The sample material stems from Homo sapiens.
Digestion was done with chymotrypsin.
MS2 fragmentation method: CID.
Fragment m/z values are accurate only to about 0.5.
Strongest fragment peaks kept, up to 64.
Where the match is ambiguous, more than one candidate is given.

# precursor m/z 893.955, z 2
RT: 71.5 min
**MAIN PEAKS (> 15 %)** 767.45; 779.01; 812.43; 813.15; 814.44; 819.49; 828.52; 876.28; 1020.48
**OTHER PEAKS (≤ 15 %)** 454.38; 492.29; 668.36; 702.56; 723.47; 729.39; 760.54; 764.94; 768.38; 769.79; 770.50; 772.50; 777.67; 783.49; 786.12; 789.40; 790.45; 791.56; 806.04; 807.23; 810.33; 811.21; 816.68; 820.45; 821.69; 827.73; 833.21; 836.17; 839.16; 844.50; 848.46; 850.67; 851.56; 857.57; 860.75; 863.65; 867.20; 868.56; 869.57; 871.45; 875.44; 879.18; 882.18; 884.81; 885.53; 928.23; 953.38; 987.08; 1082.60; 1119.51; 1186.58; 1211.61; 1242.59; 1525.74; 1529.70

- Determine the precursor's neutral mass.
  Taking the proton mass 1.00728 off the m/z and then multiplying by 2 gives 1785.895 Da.

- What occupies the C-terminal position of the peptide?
  It is leucine or isoleucine (L/I).

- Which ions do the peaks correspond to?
  1020.48 -> y9, 1119.51 -> y10, 1529.70 -> y14, 454.38 -> b4, 668.36 -> b6, 767.45 -> b7, 953.38 -> b9, 1082.60 -> b10, 1211.61 -> b11, 779.01 -> b14^2, 828.52 -> b15^2, 819.49 -> b15-H2O^2, 884.81 -> p-H2O^2, 768.38 -> b7 M+1

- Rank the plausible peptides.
  TRPVTLVEGEEC[+57.0215]GQVL, probability 99%